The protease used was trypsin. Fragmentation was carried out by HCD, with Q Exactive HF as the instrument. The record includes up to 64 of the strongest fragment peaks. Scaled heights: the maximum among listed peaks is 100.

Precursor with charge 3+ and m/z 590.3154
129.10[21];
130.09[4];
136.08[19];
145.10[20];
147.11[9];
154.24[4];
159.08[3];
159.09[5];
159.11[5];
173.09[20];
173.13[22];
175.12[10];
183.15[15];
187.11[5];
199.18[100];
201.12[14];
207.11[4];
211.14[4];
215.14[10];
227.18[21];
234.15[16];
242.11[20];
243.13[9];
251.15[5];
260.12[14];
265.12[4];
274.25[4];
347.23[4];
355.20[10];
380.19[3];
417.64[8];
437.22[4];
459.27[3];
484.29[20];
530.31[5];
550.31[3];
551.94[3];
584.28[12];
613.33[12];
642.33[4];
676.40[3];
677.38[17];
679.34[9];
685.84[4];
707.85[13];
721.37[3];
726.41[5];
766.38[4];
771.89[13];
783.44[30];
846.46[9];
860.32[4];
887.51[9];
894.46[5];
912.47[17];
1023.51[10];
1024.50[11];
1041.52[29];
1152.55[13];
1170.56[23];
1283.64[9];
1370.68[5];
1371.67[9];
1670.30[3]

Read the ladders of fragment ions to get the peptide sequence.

The 3+ precursor ion, m/z 590.3154, has neutral mass 1767.924 Da.

y-ion ladder, read starting at the C-terminus, from H2O plus a proton (19.018):
y1 147.11: +128.09 = K
y2 234.15: +87.04 = S
y3 347.23: +113.08 = L/I
y4 484.29: +137.06 = H
y5 613.33: +129.04 = E
y6 726.41: +113.08 = L/I
y7 783.44: +57.03 = G
y8 912.47: +129.03 = E
y9 1041.52: +129.05 = E
y10 1170.56: +129.04 = E
y11 1283.64: +113.08 = L/I
y12 1370.68: +87.04 = S
Step from the final y ion to the whole peptide (MH+): 398.25 = an open gap

So far the sequence reads [gap 398.25]SLEEEGLEHLSK, with masses in place of the unread parts. Read L as L or I.

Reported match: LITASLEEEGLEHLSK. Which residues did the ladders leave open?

LITA accounts for the 398.25 gap (calc. 398.253).
Calculated mass 1767.925 Da; observed 1767.924 Da.

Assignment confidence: 99%
Assignments: y1-H2O 129.10, y1-NH3 130.09, internal-TA-CO 145.10, y1 147.11, internal-AS 159.08, internal-TA 173.09, internal-SL-CO 173.13, a2 199.18, internal-SL 201.12, internal-IT 215.14, b2 227.18, y2 234.15, internal-TAS-H2O 242.11, internal-LE 243.13, internal-HL 251.15, internal-TAS 260.12, y3 347.23, y6-NH3 2+ 355.20, internal-LEH 380.19, internal-GLEH 437.22, y4 484.29, y5 613.33, y11 2+ 642.33, y12 2+ 685.84, y13 2+ 721.37, y6 726.41, y14 2+ 771.89, y7 783.44, y8-H2O 894.46, y8 912.47, y9-H2O 1023.51, y9-NH3 1024.50, y9 1041.52, y10-H2O 1152.55, y10 1170.56, y11 1283.64, y12 1370.68